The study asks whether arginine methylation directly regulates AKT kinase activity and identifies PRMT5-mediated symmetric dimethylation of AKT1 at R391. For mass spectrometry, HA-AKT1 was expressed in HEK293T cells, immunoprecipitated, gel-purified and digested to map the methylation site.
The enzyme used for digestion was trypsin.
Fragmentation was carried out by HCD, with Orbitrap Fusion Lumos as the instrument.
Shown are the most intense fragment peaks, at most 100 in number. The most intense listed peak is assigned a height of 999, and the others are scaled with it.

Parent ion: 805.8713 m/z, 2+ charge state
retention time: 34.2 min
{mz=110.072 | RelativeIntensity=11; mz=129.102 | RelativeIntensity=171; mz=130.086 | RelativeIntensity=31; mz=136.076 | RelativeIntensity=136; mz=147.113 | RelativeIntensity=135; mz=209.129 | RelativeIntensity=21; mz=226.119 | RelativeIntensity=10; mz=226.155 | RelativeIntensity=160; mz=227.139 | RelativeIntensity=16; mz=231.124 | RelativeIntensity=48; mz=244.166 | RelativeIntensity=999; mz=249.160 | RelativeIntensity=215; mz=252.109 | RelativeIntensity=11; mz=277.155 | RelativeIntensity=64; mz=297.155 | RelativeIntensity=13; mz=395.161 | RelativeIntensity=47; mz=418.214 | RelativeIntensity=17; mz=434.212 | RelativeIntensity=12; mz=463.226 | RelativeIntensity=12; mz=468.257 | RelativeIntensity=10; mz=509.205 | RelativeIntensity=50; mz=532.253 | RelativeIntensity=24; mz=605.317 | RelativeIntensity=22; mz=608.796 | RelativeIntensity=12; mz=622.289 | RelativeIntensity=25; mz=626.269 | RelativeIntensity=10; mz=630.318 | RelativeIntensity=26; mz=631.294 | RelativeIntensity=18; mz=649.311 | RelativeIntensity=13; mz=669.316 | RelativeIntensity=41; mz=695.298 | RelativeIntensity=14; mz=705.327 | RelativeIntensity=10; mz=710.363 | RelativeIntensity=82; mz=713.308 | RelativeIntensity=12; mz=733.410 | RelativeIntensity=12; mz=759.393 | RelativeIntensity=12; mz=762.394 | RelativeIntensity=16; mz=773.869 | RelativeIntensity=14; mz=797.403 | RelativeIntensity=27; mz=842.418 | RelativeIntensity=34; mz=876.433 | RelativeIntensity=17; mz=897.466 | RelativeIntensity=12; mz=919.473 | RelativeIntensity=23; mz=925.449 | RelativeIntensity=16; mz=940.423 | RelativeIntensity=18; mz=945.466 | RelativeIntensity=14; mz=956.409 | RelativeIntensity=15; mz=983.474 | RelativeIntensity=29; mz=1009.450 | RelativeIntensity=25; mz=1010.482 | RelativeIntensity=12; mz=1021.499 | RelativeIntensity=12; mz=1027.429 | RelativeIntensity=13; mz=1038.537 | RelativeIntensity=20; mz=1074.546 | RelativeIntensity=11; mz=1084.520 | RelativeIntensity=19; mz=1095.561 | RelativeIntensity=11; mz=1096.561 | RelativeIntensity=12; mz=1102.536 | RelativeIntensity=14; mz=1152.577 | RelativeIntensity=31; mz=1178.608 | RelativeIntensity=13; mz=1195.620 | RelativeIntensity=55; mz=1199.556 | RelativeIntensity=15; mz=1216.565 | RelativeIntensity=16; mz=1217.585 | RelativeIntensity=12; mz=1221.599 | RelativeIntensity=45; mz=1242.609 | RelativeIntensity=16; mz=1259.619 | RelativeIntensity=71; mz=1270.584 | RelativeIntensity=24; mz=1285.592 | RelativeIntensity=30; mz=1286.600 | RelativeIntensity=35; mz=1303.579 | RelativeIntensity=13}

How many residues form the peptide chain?
A total of 14 residues.

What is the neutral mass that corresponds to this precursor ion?
1609.728 Da, which is the difference m/z − 1.00728 multiplied by 2.

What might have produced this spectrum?
* YIADKHNM(+15.99)LGGC(+47.98)PK: 90%

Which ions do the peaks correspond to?
147.113 y1; 244.166 y2; 395.161 y3; 509.205 y5; 622.289 y6; 277.155 b2; 463.226 b4; 842.418 b7; 1102.536 b9; 1216.565 b11; 608.796 b11^2+; 129.102 y1-H2O; 130.086 y1-NH3; 226.155 y2-H2O; 227.139 y2-NH3; 705.327 y7-CH4SO; 1270.584 y12-CH4SO; 710.363 b6-H2O; 925.449 b8-CH4SO; 1038.537 b9-CH4SO; 1084.520 b9-H2O; 1095.561 b10-CH4SO; 1152.577 b11-CH4SO; 1199.556 b11-NH3; 1303.579 b12-CH4SO; 249.160 a2; 1074.546 a9; 773.869 precursor-CH4SO^2+; 252.109 HN internal; 110.072 immonium H; 136.076 immonium Y; 1096.561 b10-CH4SO 13C

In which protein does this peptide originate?
Glutathione S-transferase class-mu 26 kDa isozyme (P08515, Schistosoma japonicum), residues 74 to 87.

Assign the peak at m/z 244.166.
m/z 244.166, ion y2, the last 2 residues (PK), charge 1+.